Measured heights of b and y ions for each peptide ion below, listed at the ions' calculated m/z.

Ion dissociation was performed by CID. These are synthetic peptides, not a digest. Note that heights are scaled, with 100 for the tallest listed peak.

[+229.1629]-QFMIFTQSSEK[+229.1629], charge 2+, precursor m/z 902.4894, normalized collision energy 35
358.229 32 b1+
376.276 52 y1+
505.318 55 y2+
584.824 2 y8++
592.350 23 y3+
636.338 76 b3+
679.382 39 y4+
749.422 92 b4+
807.441 32 y5+
896.490 3 b5+
908.489 21 y6+
997.538 23 b6+
1055.557 100 y7+
1125.596 18 b7+
1168.641 52 y8+
1212.628 11 b8+
1299.682 44 y9+
1428.703 23 b10+
1446.750 58 y10+

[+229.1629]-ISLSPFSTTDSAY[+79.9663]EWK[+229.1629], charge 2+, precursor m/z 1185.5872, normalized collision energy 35
343.254 7 b1+
376.276 19 y1+
430.286 15 b2+
543.370 22 b3+
562.355 22 y2+
630.402 51 b4+
654.789 15 y8++
691.398 11 y3+
705.313 2 y9++
727.455 4 b5+
748.829 3 y10++
822.363 2 y11++
870.890 11 y12++
874.524 18 b6+
914.406 3 y13++
934.427 18 y4+
961.556 16 b7+
970.948 3 y14++
1005.464 12 y5+
1014.464 7 y15++
1062.603 15 b8+
1092.496 100 y6+
1163.651 38 b9+
1207.523 13 y7+
1278.678 85 b10+
1308.571 15 y8+
1365.710 8 b11+
1409.619 11 y9+
1436.747 8 b12+
1496.651 16 y10+
1643.719 17 y11+
1679.777 5 b13+
1740.772 35 y12+
1808.819 8 b14+
1827.804 13 y13+
1940.888 3 y14+
1994.899 11 b15+

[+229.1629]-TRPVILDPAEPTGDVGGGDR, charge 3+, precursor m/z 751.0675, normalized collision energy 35
398.766 1 b5++
455.308 2 b6++
461.210 2 y5+
465.717 3 y10++
512.821 100 b7++
560.279 11 y6+
561.348 4 b8++
596.866 4 b9++
614.284 2 y13++
661.388 14 b10++
675.306 1 y7+
732.327 5 y8+
796.524 1 b5+
833.375 2 y9+
846.462 7 b14++
909.608 2 b6+
930.428 17 y10+
1024.635 8 b7+
1039.042 2 b19++
1059.470 2 y11+
1192.725 1 b9+
1227.560 26 y13+
1321.768 3 b10+

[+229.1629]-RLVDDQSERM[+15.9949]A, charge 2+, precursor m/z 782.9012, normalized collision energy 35
664.860 21 b9++
713.451 100 b4+
737.325 43 y6+
738.377 21 b10++
828.478 79 b5+
852.352 57 y7+
1172.611 14 b8+

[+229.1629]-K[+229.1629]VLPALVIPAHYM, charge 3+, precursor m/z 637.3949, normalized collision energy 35
294.218 2 b1++
313.122 6 y2+
343.752 8 b2++
366.181 1 y6++
400.294 24 b3++
450.181 10 y3+
484.339 6 b5++
507.776 3 y9++
540.881 25 b6++
587.428 71 b1+
590.415 100 b7++
618.270 29 y5+
646.957 96 b8++
695.484 4 b9++
731.354 47 y6+
799.581 18 b3+
830.423 2 y7+
881.063 1 b12++
943.507 2 y8+
1080.755 2 b6+
1111.597 6 y10+
1179.823 4 b7+
1292.907 3 b8+

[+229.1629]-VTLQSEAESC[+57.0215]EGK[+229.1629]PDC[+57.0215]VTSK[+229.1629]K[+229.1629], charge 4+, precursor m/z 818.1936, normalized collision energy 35
329.239 16 b1+
367.270 2 y2++
376.276 16 y1+
410.786 9 y3++
430.286 14 b2+
461.310 11 y4++
510.845 5 y5++
543.370 14 b3+
584.022 9 y9+++
590.860 100 y6++
603.029 45 y10+++
646.043 7 y11+++
648.373 11 y7++
671.429 25 b4+
696.900 77 y8++
699.386 14 y12+++
728.397 73 y13+++
733.534 11 y2+
758.461 11 b5+
771.411 18 y14+++
795.090 64 y15+++
838.105 7 y16+++
867.115 23 y17+++
875.529 7 y9++
887.504 20 b6+
904.039 55 y10++
909.801 18 y18+++
921.613 14 y4+
939.488 77 b13++
947.496 11 y19+++
958.541 9 b7+
965.500 14 b20+++
968.561 16 y11++
981.179 64 y20+++
988.014 7 b14++
1020.682 2 y5+
1045.527 68 b15++
1048.576 16 y12++
1087.583 20 b8+
1092.092 32 y13++
1125.543 5 b16++
1156.613 14 y14++
1174.615 7 b9+
1175.077 5 b17++
1180.712 5 y6+
1192.132 11 y15++
1256.653 5 y16++
1300.169 7 y17++
1334.646 5 b10+
1364.198 2 y18++
1392.792 18 y8+
1420.740 2 y19++
1463.689 9 b11+
1471.264 5 y20++
1520.710 2 b12+

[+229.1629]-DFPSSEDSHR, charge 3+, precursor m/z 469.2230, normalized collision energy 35
156.593 4 y2++
175.119 24 y1+
200.109 11 y3++
257.622 33 y4++
312.178 17 y2+
322.143 13 y5++
345.197 24 b1+
365.659 37 y6++
399.210 33 y3+
409.175 17 y7++
457.702 91 y8++
492.266 100 b2+
514.237 78 y4+
531.236 17 y9++
589.318 6 b3+
616.275 30 b9++
643.279 39 y5+
676.350 39 b4+
730.311 35 y6+
763.382 20 b5+
817.344 13 y7+
892.425 7 b6+
1007.452 4 b7+

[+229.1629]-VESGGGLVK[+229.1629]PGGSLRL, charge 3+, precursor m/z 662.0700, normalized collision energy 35
301.685 2 y6++
329.239 5 b1+
458.281 9 b2+
528.840 7 y8++
545.341 5 y5+
602.362 5 y6+
634.916 2 y10++
643.398 100 b9++
699.415 36 y7+
716.378 7 b6+
720.448 5 y13++
763.964 14 y14++
792.461 5 b13++
828.486 30 y15++
829.462 11 b7+
849.004 5 b14++
928.530 7 b8+
1056.673 5 y8+

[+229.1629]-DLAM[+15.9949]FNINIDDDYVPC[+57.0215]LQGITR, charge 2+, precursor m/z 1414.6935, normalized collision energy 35
458.281 3 b2+
529.318 11 b3+
574.331 3 y5+
676.354 6 b4+
687.415 3 y6+
823.422 6 b5+
847.445 3 y7+
937.465 11 b6+
944.498 100 y8+
946.465 31 y16++
1043.567 14 y9+
1050.549 8 b7+
1164.592 8 b8+
1186.057 3 y20++
1206.630 36 y10+
1242.599 3 y21++
1277.676 11 b9+
1321.657 31 y11+
1392.703 11 b10+
1436.684 17 y12+
1507.730 11 b11+
1551.711 11 y13+
1622.757 11 b12+
1664.795 3 y14+
1778.838 11 y15+
1785.820 6 b13+
1884.889 14 b14+
1891.922 6 y16+

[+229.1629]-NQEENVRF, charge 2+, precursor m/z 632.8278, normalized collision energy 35
322.187 6 y2+
344.213 16 b1+
421.256 13 y3+
472.272 23 b2+
535.299 42 y4+
550.288 94 b7++
601.314 100 b3+
664.341 32 y5+
730.357 55 b4+
793.384 10 y6+
844.400 45 b5+
921.442 13 y7+
943.468 29 b6+

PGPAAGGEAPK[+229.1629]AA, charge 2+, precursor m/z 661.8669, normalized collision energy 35
252.134 7 b3+
323.171 19 b4+
394.208 40 b5+
408.245 1 y6++
436.756 3 y7++
451.230 10 b6+
465.266 2 y8++
500.785 4 y9++
508.251 5 b7+
518.350 7 y3+
536.303 3 y10++
613.341 30 y12++
615.403 100 y4+
617.343 73 b12++
637.294 27 b8+
686.440 51 y5+
708.331 29 b9+
805.384 1 b10+
815.482 18 y6+
872.504 25 y7+
929.525 74 y8+
1000.562 22 y9+
1071.600 3 y10+
1168.652 4 y11+

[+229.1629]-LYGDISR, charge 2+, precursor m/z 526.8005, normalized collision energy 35
175.119 10 y1+
245.635 4 y4++
262.151 1 y2+
343.254 9 b1+
375.235 85 y3+
490.262 1 y4+
506.318 6 b2+
547.283 3 y5+
563.339 2 b3+
678.366 100 b4+
710.347 13 y6+
791.450 12 b5+
878.482 11 b6+